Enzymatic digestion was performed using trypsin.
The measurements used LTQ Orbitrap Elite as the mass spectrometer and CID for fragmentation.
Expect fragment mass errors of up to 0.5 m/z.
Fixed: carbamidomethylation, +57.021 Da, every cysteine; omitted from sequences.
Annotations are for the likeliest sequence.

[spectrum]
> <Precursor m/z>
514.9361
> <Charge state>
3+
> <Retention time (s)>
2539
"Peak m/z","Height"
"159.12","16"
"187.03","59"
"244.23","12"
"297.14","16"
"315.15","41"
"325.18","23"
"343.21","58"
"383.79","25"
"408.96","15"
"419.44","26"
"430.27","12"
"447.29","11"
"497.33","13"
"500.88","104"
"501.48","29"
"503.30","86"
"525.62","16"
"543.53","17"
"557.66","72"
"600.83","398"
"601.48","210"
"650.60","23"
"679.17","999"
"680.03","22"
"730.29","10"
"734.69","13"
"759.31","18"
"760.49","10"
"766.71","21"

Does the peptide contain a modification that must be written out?
None to report.

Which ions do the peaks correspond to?
y7 766.71
y7++ 383.79
y8++ 419.44
y9++ 500.88
y10++ 557.66
y11++ 600.83
y12++ 650.60
y13++ 679.17
b2 187.03
b4 343.21
b4-H2O 325.18

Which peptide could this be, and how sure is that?
1) GEGVSLYAPSHGLQK [almost certain]

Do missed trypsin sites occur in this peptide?
None present.

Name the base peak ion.
The ion observed at m/z 679.17 is y13++. It represents the last 13 residues (GVSLYAPSHGLQK), charge 2+.

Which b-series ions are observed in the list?
b2 and b4.

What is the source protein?
Phosvitin (A0A8K9UXD9), residues 1496 to 1510; it is shared, with other genes numbering 15.